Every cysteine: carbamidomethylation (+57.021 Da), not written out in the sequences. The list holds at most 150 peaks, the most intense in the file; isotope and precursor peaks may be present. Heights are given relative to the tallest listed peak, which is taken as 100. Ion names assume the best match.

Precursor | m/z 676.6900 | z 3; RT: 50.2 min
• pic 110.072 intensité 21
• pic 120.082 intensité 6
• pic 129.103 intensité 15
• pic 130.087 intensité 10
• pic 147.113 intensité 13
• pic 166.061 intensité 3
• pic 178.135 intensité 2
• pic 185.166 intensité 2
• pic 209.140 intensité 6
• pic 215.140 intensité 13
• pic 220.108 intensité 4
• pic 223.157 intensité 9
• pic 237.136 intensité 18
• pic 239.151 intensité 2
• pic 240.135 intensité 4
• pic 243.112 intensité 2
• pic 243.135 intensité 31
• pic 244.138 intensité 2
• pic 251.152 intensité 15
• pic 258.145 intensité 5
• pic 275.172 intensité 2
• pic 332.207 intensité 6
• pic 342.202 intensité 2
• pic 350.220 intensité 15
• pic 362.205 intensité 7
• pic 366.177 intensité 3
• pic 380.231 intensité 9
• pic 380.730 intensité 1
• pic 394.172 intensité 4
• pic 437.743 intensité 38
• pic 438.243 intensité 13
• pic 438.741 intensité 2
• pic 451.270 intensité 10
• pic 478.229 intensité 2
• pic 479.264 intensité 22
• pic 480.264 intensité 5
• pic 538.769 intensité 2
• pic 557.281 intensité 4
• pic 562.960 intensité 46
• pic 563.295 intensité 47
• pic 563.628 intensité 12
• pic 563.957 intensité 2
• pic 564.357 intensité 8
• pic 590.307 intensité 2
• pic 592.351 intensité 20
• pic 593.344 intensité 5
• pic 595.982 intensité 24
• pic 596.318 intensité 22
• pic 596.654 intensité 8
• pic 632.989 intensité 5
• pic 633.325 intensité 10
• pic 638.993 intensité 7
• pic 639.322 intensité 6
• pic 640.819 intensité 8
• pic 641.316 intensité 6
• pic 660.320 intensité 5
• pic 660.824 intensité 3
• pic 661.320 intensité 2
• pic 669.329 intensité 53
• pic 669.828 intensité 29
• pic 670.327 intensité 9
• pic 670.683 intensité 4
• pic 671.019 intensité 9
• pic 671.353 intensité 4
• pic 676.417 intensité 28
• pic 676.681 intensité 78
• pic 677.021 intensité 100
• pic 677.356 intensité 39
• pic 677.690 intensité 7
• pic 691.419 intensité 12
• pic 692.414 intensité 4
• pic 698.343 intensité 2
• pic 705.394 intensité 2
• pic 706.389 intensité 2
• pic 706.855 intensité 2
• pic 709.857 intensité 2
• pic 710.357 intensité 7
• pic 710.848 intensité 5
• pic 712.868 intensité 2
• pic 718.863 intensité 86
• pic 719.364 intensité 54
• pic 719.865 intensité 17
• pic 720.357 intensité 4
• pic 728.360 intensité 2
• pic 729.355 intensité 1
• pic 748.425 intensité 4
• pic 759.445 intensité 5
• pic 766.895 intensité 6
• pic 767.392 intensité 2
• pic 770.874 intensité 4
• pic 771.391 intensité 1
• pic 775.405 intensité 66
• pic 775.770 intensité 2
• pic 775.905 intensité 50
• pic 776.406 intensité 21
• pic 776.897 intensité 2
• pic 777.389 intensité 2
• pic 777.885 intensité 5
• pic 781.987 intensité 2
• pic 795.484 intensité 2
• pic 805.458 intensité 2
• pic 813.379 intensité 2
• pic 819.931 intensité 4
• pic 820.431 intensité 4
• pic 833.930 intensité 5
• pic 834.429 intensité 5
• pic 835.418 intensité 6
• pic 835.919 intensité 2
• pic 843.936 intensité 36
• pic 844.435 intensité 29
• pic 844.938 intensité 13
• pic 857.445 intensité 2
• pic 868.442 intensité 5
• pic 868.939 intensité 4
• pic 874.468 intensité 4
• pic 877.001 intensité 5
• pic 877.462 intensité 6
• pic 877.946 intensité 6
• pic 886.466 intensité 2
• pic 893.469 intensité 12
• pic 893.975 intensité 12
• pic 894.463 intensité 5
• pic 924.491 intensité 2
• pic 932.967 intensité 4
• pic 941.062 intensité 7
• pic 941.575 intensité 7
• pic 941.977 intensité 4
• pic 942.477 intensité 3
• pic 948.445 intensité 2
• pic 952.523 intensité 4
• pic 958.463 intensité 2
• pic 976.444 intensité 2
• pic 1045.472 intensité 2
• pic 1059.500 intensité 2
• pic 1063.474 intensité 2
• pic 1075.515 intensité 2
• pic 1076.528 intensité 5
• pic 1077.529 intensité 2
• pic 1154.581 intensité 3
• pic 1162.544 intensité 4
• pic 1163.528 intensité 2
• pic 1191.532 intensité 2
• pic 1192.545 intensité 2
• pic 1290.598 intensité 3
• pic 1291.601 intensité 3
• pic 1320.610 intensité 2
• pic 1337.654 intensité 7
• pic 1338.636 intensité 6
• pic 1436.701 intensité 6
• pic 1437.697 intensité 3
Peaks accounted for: [(110.072, "Imm-H"), (120.082, "Imm-F"), (129.103, "y1-H2O"), (130.087, "y1-NH3"), (147.113, "y1"), (209.140, "int. VH-CO"), (215.140, "a2"), (223.157, "int. HL-CO"), (237.136, "int. VH"), (240.135, "b4++"), (243.135, "b2"), (244.138, "b2 13C"), (251.152, "int. HL"), (258.145, "y2-NH3"), (275.172, "y2"), (342.202, "b3"), (350.220, "int. VHL"), (362.205, "y3"), (366.177, "int. EVH"), (380.231, "y6++"), (380.730, "y6++ 13C"), (437.743, "y7++"), (438.243, "y7++ 13C"), (438.741, "y7++ 13C2"), (451.270, "a4"), (479.264, "b4"), (480.264, "b4 13C"), (538.769, "y9++"), (562.960, "y15+++"), (563.295, "y15+++ 13C"), (563.628, "y15+++ 13C2"), (592.351, "b5"), (595.982, "y16+++"), (596.318, "y16+++ 13C"), (596.654, "y16+++ 13C2"), (638.993, "y17+++"), (639.322, "y17+++ 13C"), (640.819, "y11++"), (641.316, "y11++ 13C"), (660.320, "y12-H2O++"), (660.824, "y12-H2O++ 13C"), (661.320, "y12-H2O++ 13C2"), (669.329, "y12++"), (669.828, "y12++ 13C"), (670.327, "y12++ 13C2"), (670.683, "precursor-H2O+++"), (671.019, "precursor-NH3+++"), (671.353, "precursor-NH3+++ 13C"), (691.419, "b6"), (709.857, "y13-H2O++"), (710.357, "y13-NH3++"), (718.863, "y13++"), (719.364, "y13++ 13C"), (719.865, "y13++ 13C2"), (748.425, "b7"), (759.445, "y6"), (766.895, "y14-NH3++"), (767.392, "y14-NH3++ 13C"), (775.405, "y14++"), (775.905, "y14++ 13C"), (776.406, "y14++ 13C2"), (777.389, "b14++"), (805.458, "b8"), (833.930, "b15++"), (834.429, "b15++ 13C"), (835.418, "y15-NH3++"), (835.919, "y15-NH3++ 13C"), (843.936, "y15++"), (844.435, "y15++ 13C"), (844.938, "y15++ 13C2"), (857.445, "y7-NH3"), (868.442, "b16-H2O++"), (868.939, "b16-H2O++ 13C"), (874.468, "y7"), (877.462, "b16++"), (893.469, "y16++"), (893.975, "y16++ 13C"), (932.967, "b17-NH3++"), (952.523, "b9"), (1059.500, "y9-NH3"), (1076.528, "y9"), (1077.529, "y9 13C"), (1154.581, "b11"), (1320.610, "y12-NH3"), (1337.654, "y12"), (1436.701, "y13"), (1437.697, "y13 13C")]
Best candidate: LEVHLVGGFSDDRQLSQK - near certain, 99%
PTMs: none
Molecular formula: C88H142N26O29
Calculated monoisotopic mass: 2027.0436 Da
Protein's organism: Homo sapiens
Observed mass: 2027.048 Da

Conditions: In terms of species, the sample is from Homo sapiens. The sample was digested using trypsin. Fragmented by HCD.